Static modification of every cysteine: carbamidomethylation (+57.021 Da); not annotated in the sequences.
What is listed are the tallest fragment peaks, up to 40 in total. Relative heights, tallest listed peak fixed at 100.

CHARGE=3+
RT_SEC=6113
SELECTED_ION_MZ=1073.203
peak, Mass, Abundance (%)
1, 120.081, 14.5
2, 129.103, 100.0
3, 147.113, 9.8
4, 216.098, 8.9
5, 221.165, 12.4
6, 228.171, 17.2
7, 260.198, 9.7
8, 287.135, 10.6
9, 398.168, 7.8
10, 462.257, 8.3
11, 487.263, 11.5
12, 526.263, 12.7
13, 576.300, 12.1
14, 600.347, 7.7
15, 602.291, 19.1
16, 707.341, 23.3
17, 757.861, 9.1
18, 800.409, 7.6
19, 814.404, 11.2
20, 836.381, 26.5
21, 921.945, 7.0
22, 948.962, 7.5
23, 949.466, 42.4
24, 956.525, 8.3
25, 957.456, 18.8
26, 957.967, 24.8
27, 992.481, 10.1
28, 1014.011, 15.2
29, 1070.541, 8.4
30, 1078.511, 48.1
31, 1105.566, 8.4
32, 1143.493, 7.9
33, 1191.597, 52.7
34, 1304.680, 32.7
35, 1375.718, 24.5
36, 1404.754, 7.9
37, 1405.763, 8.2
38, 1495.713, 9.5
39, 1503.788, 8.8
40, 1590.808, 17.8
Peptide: VKPNGEKPDEFESGISQALLELEMNSDLK
Confidence in the match: confident
Modified residues: none; Monoisotopic mass: 3216.5860 Da; Intensity explained: 77%; Taxon: Homo sapiens; Residues the ladder does not order: V1-K2, P3-G14, S26-D27
What each peak is:
147.113  y1
260.198  y2
462.257  y4
576.300  y5
707.341  y6
836.381  y7
949.466  y8
1078.511  y9
1191.597  y10
1304.680  y11
1375.718  y12
1503.788  y13
1590.808  y14
1495.713  y27²⁺
228.171  b2
757.861  b14²⁺
814.404  b15²⁺
921.945  b17²⁺
1014.011  b19²⁺
129.103  y1-H2O
948.962  b18-NH3²⁺
216.098  int(SQ)
287.135  int(SQA)
398.168  int(PNGE)
526.263  int(PNGEK)
120.081  imm(F)

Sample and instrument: Sample: Homo sapiens. Sample conditions: material: bladder tissue; method: LC-MS/MS, Q Exactive HF. Note that fragmentation was by HCD.